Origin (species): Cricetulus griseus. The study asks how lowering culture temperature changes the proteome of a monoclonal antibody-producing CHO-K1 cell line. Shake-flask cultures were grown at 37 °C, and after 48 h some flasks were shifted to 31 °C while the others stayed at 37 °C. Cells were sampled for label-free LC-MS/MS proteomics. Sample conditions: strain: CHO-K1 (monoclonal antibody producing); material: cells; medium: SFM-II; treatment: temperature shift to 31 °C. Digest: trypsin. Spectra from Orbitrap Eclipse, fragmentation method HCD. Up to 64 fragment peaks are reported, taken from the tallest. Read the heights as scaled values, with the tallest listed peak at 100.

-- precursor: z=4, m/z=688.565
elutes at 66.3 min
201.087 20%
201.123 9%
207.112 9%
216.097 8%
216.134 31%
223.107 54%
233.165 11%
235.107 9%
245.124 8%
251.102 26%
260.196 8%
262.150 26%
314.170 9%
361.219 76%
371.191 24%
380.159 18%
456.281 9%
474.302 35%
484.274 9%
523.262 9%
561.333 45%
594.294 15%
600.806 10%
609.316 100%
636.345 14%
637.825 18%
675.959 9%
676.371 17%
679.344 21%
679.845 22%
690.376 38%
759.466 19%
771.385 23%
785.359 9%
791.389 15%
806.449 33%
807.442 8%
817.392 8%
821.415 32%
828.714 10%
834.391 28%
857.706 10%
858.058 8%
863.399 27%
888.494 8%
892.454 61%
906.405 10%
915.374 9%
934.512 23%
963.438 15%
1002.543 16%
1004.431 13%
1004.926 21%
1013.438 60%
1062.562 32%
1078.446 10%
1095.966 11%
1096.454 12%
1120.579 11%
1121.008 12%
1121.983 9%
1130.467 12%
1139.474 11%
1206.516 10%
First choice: YSFLSKPVDENHQQDGDDDSLVSR (99%)
PTMs: none
Molecular formula: C116H175N33O45
Matched intensity: 49%
Bonds covered: 16 of 23
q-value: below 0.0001
Neutral mass: 2750.231 Da
Fragment assignments: 262.150 y2 | 361.219 y3 | 474.302 y4 | 561.333 y5 | 676.371 y6 | 791.389 y7 | 906.405 y8 | 963.438 y9 | 1078.446 y10 | 1206.516 y11 | 915.374 y16^2 | 1013.438 y18^2 | 675.959 y18^3 | 1121.008 y20^2 | 785.359 y21^3 | 834.391 y22^3 | 863.399 y23^3 | 251.102 b2 | 1095.966 b19^2 | 1139.474 b20^2 | 245.124 y2-17 | 1004.431 y18-18^2 | 1004.926 y18-17^2 | 380.159 b3-18 | 1130.467 b20-18^2 | 223.107 a2 | 201.123 int LS | 207.112 int SF-28 | 216.134 int SK | 235.107 int SF
Probably co-isolated: AEIGIAMGSGTAVAK, 2+, precursor 688.36. Ions: 201.087 b2 | 314.170 b3 | 371.191 b4 | 484.274 b5 | 690.376 y8 | 821.415 y9 | 892.454 y10 | 1062.562 y12